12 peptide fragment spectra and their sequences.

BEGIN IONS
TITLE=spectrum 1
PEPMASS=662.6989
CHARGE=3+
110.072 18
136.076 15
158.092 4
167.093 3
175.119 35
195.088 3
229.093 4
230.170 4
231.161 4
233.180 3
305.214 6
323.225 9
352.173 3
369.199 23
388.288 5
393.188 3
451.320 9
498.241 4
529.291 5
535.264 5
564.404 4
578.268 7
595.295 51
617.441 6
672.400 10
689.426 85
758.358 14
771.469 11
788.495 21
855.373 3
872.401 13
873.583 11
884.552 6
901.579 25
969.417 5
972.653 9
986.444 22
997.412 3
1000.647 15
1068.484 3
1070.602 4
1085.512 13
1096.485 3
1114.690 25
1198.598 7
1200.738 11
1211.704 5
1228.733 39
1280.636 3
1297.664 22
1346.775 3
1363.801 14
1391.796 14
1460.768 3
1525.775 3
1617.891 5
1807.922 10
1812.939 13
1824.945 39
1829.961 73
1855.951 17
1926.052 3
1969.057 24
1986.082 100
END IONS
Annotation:
- 1986.08: prec+
- 689.43: b(3)+
- 595.30: y(5)+
- 1228.73: b(8)+
- 175.12: y(1)+
- 901.58: b(5)+
- 1114.69: b(7)+
- 369.20: y(3)+
- 986.44: y(8)+
- 1297.66: y(11)+
- 788.50: b(4)+
- 110.07: immonium H
- 1000.65: b(6)+
- 136.08: immonium Y
- 1391.80: b(9)+
- 758.36: y(6)+
- 1363.80: a(9)+
- 872.40: y(7)+
- 1085.51: y(9)+
- 1200.74: a(8)+
- 771.47: b(4)-NH3+
- 873.58: a(5)+
- 672.40: b(3)-NH3+
- 972.65: a(6)+
- 578.27: y(5)-NH3+
- 1198.60: y(10)+
- 305.21: cleaved tag
- 884.55: b(5)-NH3+
- 969.42: y(8)-NH3+
- 1211.70: b(8)-NH3+
- 1617.89: b(11)+
- 229.09: int. NN
- 498.24: y(4)+
- 158.09: y(1)-NH3+
- 231.16: b(1)++
- 1525.78: y(13)+
- 352.17: y(3)-NH3+
- 1280.64: y(11)-NH3+
- 855.37: y(7)-NH3+
- 195.09: int. GH
- 1068.48: y(9)-NH3+
- 167.09: int. GH-CO
Assignment: [TMTpro]-RIDVIVNNYPEGHR, secure
Modified residues: a TMTpro tag on the N-terminus
Explained intensity: 74%
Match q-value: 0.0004
Organism: Python bivittatus
Neutral mass: 1985.075 Da

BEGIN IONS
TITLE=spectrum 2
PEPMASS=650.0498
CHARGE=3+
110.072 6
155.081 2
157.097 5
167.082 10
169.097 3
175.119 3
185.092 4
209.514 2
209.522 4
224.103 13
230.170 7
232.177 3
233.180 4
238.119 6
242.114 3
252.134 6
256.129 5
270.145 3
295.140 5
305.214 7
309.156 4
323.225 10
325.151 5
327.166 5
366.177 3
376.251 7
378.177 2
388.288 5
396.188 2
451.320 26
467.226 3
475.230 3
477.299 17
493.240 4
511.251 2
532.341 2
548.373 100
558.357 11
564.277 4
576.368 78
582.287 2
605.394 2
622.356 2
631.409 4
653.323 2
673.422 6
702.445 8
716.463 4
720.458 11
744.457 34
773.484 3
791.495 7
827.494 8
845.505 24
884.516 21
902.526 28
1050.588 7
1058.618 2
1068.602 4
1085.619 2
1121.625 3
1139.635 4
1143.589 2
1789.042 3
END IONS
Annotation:
- 548.37: y(2)+
- 576.37: b(3)+
- 744.46: b(5)+
- 902.53: b(7)+
- 451.32: y(1)+
- 845.51: b(6)+
- 884.52: b(7)-H2O+
- 477.30: b(2)+
- 224.10: int. GPS-H2O
- 720.46: y(4)+
- 558.36: b(3)-H2O+
- 167.08: int. PS-H2O
- 827.49: b(6)-H2O+
- 702.45: y(4)-H2O+
- 305.21: cleaved tag
- 791.50: y(5)+
- 376.25: b(1)+
- 673.42: b(4)+
- 238.12: int. TGP-H2O
- 252.13: int. PAT-H2O
- 256.13: int. TGP
- 327.17: int. PATG
- 157.10: int. PS-CO
- 1068.60: b(9)-H2O+
- 1139.64: b(10)-H2O+
- 716.46: a(5)+
- 185.09: int. PS
- 631.41: y(3)-H2O+
- 773.48: y(5)-H2O+
- 270.15: int. PAT
- 169.10: int. PA
- 242.11: int. GPS
- 155.08: int. GP
- 1085.62: y(9)-H2O+
- 511.25: int. PATGPS
Assignment: [TMTpro]-ATVPATGPSAAATPK[TMTpro], secure
Modified residues: a TMTpro tag on the N-terminus and a TMTpro tag on K15
Explained intensity: 82%
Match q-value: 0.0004
Organism: Python bivittatus
Neutral mass: 1947.128 Da

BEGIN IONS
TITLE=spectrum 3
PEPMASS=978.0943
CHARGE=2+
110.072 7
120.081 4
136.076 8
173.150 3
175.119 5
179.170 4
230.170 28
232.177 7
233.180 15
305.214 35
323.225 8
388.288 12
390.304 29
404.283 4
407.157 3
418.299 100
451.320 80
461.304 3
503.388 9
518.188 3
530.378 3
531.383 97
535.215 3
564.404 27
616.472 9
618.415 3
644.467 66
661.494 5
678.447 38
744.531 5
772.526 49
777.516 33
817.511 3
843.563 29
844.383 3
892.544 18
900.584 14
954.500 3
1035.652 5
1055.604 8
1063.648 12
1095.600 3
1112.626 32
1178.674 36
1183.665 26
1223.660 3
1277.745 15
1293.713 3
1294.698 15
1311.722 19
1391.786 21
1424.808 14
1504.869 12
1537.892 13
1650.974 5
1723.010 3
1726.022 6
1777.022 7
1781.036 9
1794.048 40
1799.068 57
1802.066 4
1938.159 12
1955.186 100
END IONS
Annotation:
- 418.30: b(1)+
- 1955.19: prec+
- 531.38: b(2)+
- 451.32: y(1)+
- 644.47: b(3)+
- 772.53: b(4)+
- 678.45: y(3)+
- 1178.67: b(8)+
- 305.21: cleaved tag
- 777.52: y(4)+
- 1112.63: y(7)+
- 390.30: a(1)+
- 843.56: b(5)+
- 564.40: y(2)+
- 1183.67: y(8)+
- 1391.79: b(10)+
- 1311.72: y(9)+
- 892.54: y(5)+
- 1294.70: y(9)-NH3+
- 1277.75: b(9)+
- 900.58: b(6)+
- 1424.81: y(10)+
- 1537.89: y(11)+
- 1063.65: b(7)+
- 1504.87: b(11)+
- 616.47: a(3)+
- 503.39: a(2)+
- 1055.60: y(6)+
- 136.08: immonium Y
- 1035.65: a(7)+
- 744.53: a(4)+
- 1293.71: y(9)-H2O+
- 407.16: int. AGYD
- 1095.60: y(7)-NH3+
Assignment: [TMTpro]-LLIQAGYDVNIK[TMTpro], secure
Modified residues: a TMTpro tag on the N-terminus and a TMTpro tag on K12
Explained intensity: 79%
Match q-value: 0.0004
Organism: Python bivittatus
Neutral mass: 1954.174 Da

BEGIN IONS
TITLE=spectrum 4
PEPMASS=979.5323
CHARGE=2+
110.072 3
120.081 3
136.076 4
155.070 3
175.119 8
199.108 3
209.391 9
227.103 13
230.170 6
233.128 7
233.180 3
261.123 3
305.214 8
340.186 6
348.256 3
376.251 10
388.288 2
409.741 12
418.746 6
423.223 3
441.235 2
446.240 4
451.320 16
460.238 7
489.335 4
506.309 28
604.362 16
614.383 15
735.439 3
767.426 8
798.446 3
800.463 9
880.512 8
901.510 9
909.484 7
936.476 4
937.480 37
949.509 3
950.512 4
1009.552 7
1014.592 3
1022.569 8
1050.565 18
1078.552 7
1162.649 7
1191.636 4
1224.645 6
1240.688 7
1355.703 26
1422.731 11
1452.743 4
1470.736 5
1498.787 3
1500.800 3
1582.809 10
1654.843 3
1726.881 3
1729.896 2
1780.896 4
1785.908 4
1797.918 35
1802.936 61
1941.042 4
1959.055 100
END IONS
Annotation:
- 506.31: y(4)+
- 604.36: b(3)+
- 376.25: b(1)+
- 1582.81: y(13)+
- 880.51: b(5)+
- 175.12: y(1)+
- 305.21: cleaved tag
- 767.43: b(4)+
- 1009.55: b(6)+
- 1078.55: y(9)+
- 1224.65: b(8)+
- 1452.74: b(10)+
- 489.34: b(2)+
- 1191.64: y(10)+
- 136.08: immonium Y
- 120.08: immonium F
- 949.51: y(8)+
- 348.26: a(1)+
Assignment: [TMTpro]-ALDYIEQSLDFLAR, secure
Modified residues: a TMTpro tag on the N-terminus
Explained intensity: 22%
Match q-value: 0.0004
Organism: Python bivittatus
Neutral mass: 1957.050 Da

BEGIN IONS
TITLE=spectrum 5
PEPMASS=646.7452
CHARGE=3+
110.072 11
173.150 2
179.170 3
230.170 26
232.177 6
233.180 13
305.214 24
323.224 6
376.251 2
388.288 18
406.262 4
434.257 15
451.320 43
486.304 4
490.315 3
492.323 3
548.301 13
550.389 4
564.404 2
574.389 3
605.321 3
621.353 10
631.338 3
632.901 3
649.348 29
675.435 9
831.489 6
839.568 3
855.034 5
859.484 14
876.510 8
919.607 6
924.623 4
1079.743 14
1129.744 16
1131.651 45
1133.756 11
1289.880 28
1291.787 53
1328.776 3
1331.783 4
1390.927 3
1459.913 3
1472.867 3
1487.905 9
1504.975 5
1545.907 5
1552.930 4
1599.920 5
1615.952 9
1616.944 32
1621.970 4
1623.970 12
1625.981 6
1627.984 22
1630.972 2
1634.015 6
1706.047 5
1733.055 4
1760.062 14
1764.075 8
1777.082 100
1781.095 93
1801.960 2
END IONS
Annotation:
- 1291.79: b(6)+
- 451.32: y(1)+
- 649.35: b(3)+
- 1289.88: y(6)+
- 305.21: cleaved tag
- 434.26: b(1)+
- 859.48: b(5)+
- 1079.74: y(4)+
- 548.30: b(2)+
- 621.35: a(3)+
- 1487.91: b(8)+
- 831.49: a(5)+
- 1504.98: y(8)+
- 550.39: y(2)+
- 406.26: a(1)+
- 1390.93: y(7)+
- 631.34: b(3)-H2O+
- 1459.91: a(8)+
- 839.57: int. PLK[TMTpro]PV
Assignment: [TMTpro]-ENTPLK[TMTpro]PVK[TMTpro], secure
Modified residues: a TMTpro tag on the N-terminus, a TMTpro tag on K6 and a TMTpro tag on K9
Explained intensity: 34%
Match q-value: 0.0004
Organism: Python bivittatus
Neutral mass: 1937.214 Da

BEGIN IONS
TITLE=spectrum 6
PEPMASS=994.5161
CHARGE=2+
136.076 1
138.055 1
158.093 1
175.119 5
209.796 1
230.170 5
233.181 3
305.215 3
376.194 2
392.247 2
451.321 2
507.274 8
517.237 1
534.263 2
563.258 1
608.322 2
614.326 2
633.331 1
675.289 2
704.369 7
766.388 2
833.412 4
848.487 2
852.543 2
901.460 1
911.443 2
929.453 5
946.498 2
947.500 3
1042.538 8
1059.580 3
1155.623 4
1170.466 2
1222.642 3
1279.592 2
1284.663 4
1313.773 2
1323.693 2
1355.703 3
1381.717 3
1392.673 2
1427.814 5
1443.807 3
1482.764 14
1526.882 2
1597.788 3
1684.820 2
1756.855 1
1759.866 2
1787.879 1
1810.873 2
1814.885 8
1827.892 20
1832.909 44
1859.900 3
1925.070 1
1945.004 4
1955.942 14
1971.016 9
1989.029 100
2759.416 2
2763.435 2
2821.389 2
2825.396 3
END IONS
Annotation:
- 1042.54: b(7)+
- 507.27: b(2)+
- 704.37: y(7)+
- 929.45: b(6)+
- 175.12: y(1)+
- 1155.62: b(8)+
- 1284.66: b(9)+
- 833.41: y(8)+
- 305.22: cleaved tag
- 1059.58: y(10)+
- 1222.64: y(11)+
- 1355.70: b(10)+
- 766.39: b(5)+
- 392.25: b(1)+
- 946.50: y(9)+
- 1323.69: y(12)+
- 534.26: y(5)+
- 608.32: b(3)+
- 911.44: b(6)-H2O+
- 901.46: a(6)+
- 158.09: y(1)-NH3+
- 633.33: y(6)+
- 136.08: immonium Y
- 517.24: y(5)-NH3+
Assignment: [TMTpro]-SDTGTYIIEAVNTSGR, secure
Modified residues: a TMTpro tag on the N-terminus
Explained intensity: 21%
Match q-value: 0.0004
Organism: Python bivittatus
Neutral mass: 1987.018 Da

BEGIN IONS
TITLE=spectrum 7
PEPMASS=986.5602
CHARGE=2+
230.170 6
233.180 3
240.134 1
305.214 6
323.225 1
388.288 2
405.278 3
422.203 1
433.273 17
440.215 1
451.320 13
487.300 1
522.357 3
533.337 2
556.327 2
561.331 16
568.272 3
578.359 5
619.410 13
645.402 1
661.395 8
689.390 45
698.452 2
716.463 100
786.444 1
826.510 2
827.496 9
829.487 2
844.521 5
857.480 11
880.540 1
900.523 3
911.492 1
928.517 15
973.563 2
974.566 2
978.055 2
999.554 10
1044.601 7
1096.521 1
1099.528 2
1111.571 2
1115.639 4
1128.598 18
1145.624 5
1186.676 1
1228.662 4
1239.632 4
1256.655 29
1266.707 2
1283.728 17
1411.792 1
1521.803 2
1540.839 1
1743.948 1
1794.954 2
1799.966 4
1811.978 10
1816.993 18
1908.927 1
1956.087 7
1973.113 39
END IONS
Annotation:
- 716.46: y(4)+
- 689.39: b(3)+
- 1256.66: b(9)+
- 1128.60: b(8)+
- 1283.73: y(10)+
- 433.27: b(1)+
- 561.33: b(2)+
- 928.52: b(6)+
- 619.41: y(3)+
- 451.32: y(1)+
- 857.48: b(5)+
- 999.55: b(7)+
- 827.50: y(5)-NH3+
- 661.40: a(3)+
- 1044.60: y(7)+
- 305.21: cleaved tag
- 844.52: y(5)+
- 1239.63: b(9)-NH3+
- 1115.64: y(8)+
- 1228.66: a(9)+
- 405.28: a(1)+
- 568.27: int. PAAAEQ
- 522.36: y(2)+
- 900.52: a(6)+
- 1266.71: y(10)-NH3+
- 533.34: a(2)+
- 829.49: a(5)+
- 973.56: y(6)+
- 698.45: y(4)-H2O+
- 1111.57: b(8)-NH3+
- 1521.80: b(12)+
- 440.22: int. PAAAE
- 786.44: b(4)+
- 1411.79: y(11)+
- 911.49: b(6)-NH3+
- 1186.68: y(9)+
- 240.13: int. PAA
Assignment: [TMTpro]-QQQPAAAEQPPAK[TMTpro], secure
Modified residues: a TMTpro tag on the N-terminus and a TMTpro tag on K13
Explained intensity: 76%
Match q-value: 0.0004
Organism: Python bivittatus
Neutral mass: 1971.106 Da

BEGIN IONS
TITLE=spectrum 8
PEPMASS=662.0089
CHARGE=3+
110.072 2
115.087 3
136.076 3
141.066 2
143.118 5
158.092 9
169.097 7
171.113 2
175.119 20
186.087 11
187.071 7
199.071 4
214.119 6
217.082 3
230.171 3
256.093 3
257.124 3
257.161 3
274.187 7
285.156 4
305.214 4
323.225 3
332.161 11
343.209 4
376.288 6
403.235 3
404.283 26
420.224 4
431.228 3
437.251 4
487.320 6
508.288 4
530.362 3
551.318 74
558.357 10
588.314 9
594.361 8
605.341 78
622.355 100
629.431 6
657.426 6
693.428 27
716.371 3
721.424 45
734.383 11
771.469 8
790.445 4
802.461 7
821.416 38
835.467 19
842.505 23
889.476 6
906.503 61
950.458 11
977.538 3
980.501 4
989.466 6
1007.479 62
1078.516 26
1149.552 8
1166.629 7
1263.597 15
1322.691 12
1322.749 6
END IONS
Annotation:
- 622.36: b(3)+
- 605.34: y(5)+
- 551.32: b(2)+
- 1007.48: y(9)+
- 906.50: b(6)+
- 721.42: b(4)+
- 821.42: y(7)+
- 693.43: a(4)+
- 1078.52: y(10)+
- 404.28: b(1)+
- 842.51: b(6)-CH4SO+
- 175.12: y(1)+
- 835.47: b(5)+
- 1263.60: y(12)+
- 950.46: y(8)+
- 734.38: y(6)+
- 186.09: int. NA
- 332.16: int. PAY
- 558.36: b(3)-CH4SO+
- 588.31: y(5)-NH3+
- 158.09: y(1)-NH3+
- 1149.55: y(11)+
- 771.47: b(5)-CH4SO+
- 594.36: a(3)+
- 187.07: int. GE
- 169.10: int. PA
- 274.19: y(2)+
- 889.48: b(6)-NH3+
- 657.43: b(4)-CH4SO+
- 214.12: int. VN
- 487.32: b(2)-CH4SO+
- 376.29: a(1)+
- 989.47: y(9)-H2O+
- 143.12: int. AV-CO
- 437.25: y(3)+
- 285.16: int. AVN
- 305.21: cleaved tag
- 508.29: y(4)+
- 199.07: int. ES-H2O
- 420.22: y(3)-NH3+
- 977.54: b(7)+
- 136.08: immonium Y
- 431.23: int. PAYV
- 217.08: int. ES
- 257.16: y(2)-NH3+
- 257.12: int. NAA
- 716.37: y(6)-H2O+
- 171.11: int. AV
Assignment: [TMTpro]-VM[Oxidation]AVNAAGESEPAYVR, secure
Modified residues: a TMTpro tag on the N-terminus and oxidation on M2
Explained intensity: 92%
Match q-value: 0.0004
Organism: Python bivittatus
Neutral mass: 1983.005 Da

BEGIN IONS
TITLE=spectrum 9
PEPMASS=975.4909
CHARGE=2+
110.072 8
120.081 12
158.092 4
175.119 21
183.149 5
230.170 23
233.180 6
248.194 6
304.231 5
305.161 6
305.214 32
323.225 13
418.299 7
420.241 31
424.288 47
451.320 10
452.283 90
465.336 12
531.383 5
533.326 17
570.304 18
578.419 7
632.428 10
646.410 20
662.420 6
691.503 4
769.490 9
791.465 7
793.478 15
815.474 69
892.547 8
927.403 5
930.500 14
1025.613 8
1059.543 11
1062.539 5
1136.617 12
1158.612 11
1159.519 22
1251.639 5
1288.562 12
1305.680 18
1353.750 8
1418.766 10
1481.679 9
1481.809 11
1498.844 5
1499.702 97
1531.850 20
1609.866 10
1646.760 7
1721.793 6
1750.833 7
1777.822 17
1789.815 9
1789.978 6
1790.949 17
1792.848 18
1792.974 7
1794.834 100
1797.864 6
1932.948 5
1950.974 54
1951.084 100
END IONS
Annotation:
- 452.28: b(1)+
- 424.29: a(1)+
- 305.21: cleaved tag
- 1159.52: y(9)+
- 175.12: y(1)+
- 570.30: y(4)+
- 120.08: immonium F
- 1288.56: y(10)+
- 1481.68: y(12)-NH3+
- 791.47: b(4)+
- 662.42: b(3)+
- 305.16: y(2)-NH3+
- 927.40: y(7)-NH3+
- 1251.64: b(8)+
- 158.09: y(1)-NH3+
Assignment: [TMTpro]-FPLENTNMETFFR, secure
Modified residues: a TMTpro tag on the N-terminus
Explained intensity: 25%
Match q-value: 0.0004
Organism: Python bivittatus
Neutral mass: 1948.967 Da

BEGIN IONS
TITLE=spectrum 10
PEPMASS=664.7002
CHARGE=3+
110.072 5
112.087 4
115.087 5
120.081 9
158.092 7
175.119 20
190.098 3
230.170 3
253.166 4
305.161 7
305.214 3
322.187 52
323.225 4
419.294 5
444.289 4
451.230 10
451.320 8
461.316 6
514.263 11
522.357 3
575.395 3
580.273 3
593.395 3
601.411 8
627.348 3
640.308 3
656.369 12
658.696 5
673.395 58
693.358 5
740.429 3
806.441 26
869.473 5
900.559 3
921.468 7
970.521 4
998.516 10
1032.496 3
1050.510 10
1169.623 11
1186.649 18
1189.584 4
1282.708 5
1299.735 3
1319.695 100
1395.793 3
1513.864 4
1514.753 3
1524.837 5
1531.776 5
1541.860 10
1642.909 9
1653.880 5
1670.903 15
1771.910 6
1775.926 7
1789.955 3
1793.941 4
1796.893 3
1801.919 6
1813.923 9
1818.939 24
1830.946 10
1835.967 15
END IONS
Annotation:
- 1319.70: y(10)+
- 673.40: b(3)+
- 322.19: y(2)+
- 806.44: y(6)+
- 175.12: y(1)+
- 1186.65: b(7)+
- 1670.90: b(11)+
- 656.37: b(3)-NH3+
- 514.26: int. DLRE
- 1169.62: b(7)-NH3+
- 1541.86: b(10)+
- 451.23: y(3)+
- 1050.51: y(8)+
- 120.08: immonium F
- 1642.91: a(11)+
- 921.47: y(7)+
- 158.09: y(1)-NH3+
- 305.16: y(2)-NH3+
- 461.32: b(1)+
- 658.70: prec-H2O+++
- 1524.84: b(10)-NH3+
- 1531.78: y(12)+
- 1653.88: b(11)-NH3+
- 693.36: y(5)+
- 1282.71: b(8)-NH3+
- 112.09: immonium R-NH3
- 1513.86: a(10)+
- 1189.58: y(9)-NH3+
- 1299.74: b(8)+
- 580.27: y(4)+
- 1032.50: y(8)-H2O+
- 305.21: cleaved tag
- 1514.75: y(12)-NH3+
- 1395.79: b(9)-NH3+
Assignment: [TMTpro]-RPDLREDLIEEFR, secure
Modified residues: a TMTpro tag on the N-terminus
Explained intensity: 72%
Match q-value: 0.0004
Organism: Python bivittatus
Neutral mass: 1991.079 Da

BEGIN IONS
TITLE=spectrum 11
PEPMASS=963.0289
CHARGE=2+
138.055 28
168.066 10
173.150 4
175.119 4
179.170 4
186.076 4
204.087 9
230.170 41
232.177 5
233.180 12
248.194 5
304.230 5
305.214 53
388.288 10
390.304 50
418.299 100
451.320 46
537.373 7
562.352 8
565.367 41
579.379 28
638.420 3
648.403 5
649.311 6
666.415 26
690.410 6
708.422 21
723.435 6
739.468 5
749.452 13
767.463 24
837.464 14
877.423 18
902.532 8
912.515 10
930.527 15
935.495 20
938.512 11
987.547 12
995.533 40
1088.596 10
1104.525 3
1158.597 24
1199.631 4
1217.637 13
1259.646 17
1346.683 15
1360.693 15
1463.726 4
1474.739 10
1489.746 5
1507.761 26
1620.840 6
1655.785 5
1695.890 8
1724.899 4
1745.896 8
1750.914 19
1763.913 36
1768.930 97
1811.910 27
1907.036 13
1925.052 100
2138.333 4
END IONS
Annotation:
- 1925.05: prec+
- 418.30: b(1)+
- 305.21: cleaved tag
- 390.30: a(1)+
- 451.32: y(1)+
- 565.37: b(2)+
- 995.53: y(6)+
- 579.38: y(2)+
- 1507.76: y(10)+
- 666.42: b(3)+
- 1158.60: y(7)+
- 767.46: b(4)+
- 708.42: y(3)+
- 1259.65: y(8)+
- 1360.69: y(9)+
- 930.53: b(5)+
- 1346.68: b(9)+
- 837.46: y(4)+
- 1217.64: b(8)+
- 749.45: b(4)-H2O+
- 987.55: b(6)+
- 938.51: y(5)+
- 1474.74: b(10)+
- 912.52: b(5)-H2O+
- 1088.60: b(7)+
- 562.35: y(2)-NH3+
- 902.53: a(5)+
- 537.37: a(2)+
- 690.41: y(3)-H2O+
- 1489.75: y(10)-H2O+
- 648.40: b(3)-H2O+
- 739.47: a(4)+
- 1199.63: b(8)-H2O+
- 638.42: a(3)+
Assignment: [TMTpro]-IFTTYGTEEQK[TMTpro], secure
Modified residues: a TMTpro tag on the N-terminus and a TMTpro tag on K11
Explained intensity: 65%
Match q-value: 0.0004
Organism: Python bivittatus
Neutral mass: 1924.043 Da

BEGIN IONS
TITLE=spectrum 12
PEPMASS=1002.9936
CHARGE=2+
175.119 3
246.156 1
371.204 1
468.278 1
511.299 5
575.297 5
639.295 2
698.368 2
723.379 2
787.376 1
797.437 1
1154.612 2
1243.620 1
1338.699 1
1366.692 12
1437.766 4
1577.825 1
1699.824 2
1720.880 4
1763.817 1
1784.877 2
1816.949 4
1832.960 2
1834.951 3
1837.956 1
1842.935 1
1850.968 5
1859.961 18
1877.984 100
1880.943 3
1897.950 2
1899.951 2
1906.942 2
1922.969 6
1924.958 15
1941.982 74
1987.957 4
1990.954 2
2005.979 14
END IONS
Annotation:
- 1366.69: b(9)+
- 575.30: y(5)-CH4SO+
- 175.12: y(1)+
- 639.30: y(5)+
- 698.37: b(3)+
- 1154.61: b(7)+
- 468.28: b(1)+
- 1338.70: a(9)+
- 787.38: y(7)-CH4SO+
- 246.16: y(2)+
- 1243.62: y(11)-CH4SO+
- 797.44: b(4)+
Assignment: [TMTpro]-YTEVSNRPDVM[Oxidation]M[Oxidation]AR, probable
Modified residues: a TMTpro tag on the N-terminus, oxidation on M11 and oxidation on M12
Explained intensity: 10%
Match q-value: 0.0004
Organism: Python bivittatus
Neutral mass: 2003.973 Da

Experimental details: Source species: Python bivittatus. Ventricle lysed in SDS buffer, reduced/alkylated, SP3 digestion with Lys-C/trypsin, TMTpro 16-plex labelling, high-pH reversed-phase fractionation into 12 fractions, nano C18 LC on Q Exactive HF-X, HCD MS2 data-dependent top-15. Digestion was done with trypsin. Spectrometer: Q Exactive HF-X. Fragment peaks have been charge-reduced to 1+ wherever their charge could be determined.